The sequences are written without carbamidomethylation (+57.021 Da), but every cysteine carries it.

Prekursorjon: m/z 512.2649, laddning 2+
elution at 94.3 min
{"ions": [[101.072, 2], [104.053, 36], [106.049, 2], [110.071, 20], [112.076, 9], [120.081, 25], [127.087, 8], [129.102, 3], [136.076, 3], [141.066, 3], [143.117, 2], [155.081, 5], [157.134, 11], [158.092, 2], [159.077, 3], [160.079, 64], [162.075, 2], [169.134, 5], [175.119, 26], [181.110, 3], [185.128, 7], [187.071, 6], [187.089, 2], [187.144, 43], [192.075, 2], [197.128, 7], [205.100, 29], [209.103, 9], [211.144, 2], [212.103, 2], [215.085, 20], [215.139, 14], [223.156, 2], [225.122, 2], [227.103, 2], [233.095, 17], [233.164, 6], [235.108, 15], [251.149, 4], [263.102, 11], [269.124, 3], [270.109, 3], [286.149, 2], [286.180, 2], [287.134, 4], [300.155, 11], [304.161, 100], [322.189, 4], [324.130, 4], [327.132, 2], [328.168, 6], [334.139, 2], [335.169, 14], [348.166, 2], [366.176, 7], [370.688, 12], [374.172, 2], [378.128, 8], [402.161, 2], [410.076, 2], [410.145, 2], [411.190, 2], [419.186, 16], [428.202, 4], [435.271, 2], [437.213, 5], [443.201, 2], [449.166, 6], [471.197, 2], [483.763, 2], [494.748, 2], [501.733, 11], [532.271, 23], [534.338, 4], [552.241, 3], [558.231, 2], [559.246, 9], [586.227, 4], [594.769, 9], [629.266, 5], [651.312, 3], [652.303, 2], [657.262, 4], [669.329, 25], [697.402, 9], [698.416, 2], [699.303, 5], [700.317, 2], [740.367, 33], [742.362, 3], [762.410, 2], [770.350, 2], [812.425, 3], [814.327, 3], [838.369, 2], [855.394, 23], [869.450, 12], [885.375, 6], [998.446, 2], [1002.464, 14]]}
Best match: GPGDYVLFR (90%)
Mods: none
Calculated monoisotopic mass: 1022.5185 Da
Precursor mass error: -3.2 ppm
Matched intensity: 12%
Cleavages seen: 7 of 8
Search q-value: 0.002
Specificity: one end was not made by the enzyme
Fragment ions:
m/z 120.081: F immonium
m/z 127.087: a2
m/z 136.076: Y immonium
m/z 155.081: b2
m/z 158.092: y1-17
m/z 175.119: y1
m/z 212.103: b3
m/z 322.189: y2
m/z 327.132: b4
m/z 435.271: y3
m/z 534.338: y4
m/z 697.402: y5
m/z 812.425: y6
m/z 869.450: y7

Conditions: The origin of the sample is Dreissena rostriformis bugensis. Recorded for this sample: material: digestive gland. Peptides were produced with trypsin as the protease. MS/MS acquired on Q Exactive HF-X.